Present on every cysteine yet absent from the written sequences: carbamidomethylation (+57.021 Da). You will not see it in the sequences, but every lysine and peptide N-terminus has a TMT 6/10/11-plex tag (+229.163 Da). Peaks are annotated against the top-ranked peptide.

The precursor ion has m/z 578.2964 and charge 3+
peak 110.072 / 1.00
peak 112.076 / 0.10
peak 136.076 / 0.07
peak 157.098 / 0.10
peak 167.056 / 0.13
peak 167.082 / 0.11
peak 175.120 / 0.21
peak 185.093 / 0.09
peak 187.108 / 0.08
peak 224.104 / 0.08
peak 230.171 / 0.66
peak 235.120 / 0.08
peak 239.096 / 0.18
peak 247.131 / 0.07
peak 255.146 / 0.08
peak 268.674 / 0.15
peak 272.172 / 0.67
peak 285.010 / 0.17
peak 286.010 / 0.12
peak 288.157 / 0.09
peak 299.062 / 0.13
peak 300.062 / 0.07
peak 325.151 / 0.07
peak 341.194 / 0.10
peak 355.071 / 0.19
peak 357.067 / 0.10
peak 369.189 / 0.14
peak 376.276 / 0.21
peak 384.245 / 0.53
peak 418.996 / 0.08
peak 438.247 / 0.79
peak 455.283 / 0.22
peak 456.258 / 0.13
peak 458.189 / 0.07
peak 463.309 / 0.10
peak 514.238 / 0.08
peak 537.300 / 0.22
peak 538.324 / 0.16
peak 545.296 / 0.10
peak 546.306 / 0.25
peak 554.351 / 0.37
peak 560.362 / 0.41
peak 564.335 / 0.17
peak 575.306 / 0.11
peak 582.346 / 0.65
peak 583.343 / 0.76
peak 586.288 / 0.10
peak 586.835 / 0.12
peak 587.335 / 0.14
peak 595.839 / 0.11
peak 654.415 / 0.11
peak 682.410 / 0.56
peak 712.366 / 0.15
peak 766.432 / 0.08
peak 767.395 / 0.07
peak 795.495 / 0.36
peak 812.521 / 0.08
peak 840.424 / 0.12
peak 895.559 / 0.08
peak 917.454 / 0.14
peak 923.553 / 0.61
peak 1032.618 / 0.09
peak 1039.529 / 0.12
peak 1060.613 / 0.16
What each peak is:
- 175.120: y1+
- 272.172: y2+
- 455.283: b2+
- 583.343: b3+
- 682.410: b4+
- 795.495: b5+
- 923.553: b6+
- 1060.613: b7+
- 255.146: y2-NH3+
- 341.194: y3-H3PO4+
- 575.306: y5-H3PO4+
- 288.157: y5-H3PO4++
- 712.366: y6-H3PO4+
- 840.424: y7-H3PO4+
- 654.415: a4+
- 895.559: a6+
- 1032.618: a7+
- 235.120: int(HP)
- 110.072: imm(H)
- 230.171: intact tag
Suggested sequence: PQQVIQHHPS[Phospho]PR, probability 90%
PTMs: phosphorylation on S10
Theoretical neutral mass: 1731.8773 Da
Precursor error: -5.7 ppm
Matched intensity: 45%
Species: Mus musculus
Precursor neutral mass: 1731.867 Da
Order not shown by the fragments: P1-Q2, H8-S10

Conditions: Organism: Mus musculus. The sample: strain: C57BL/6J; material: pancreatic islets.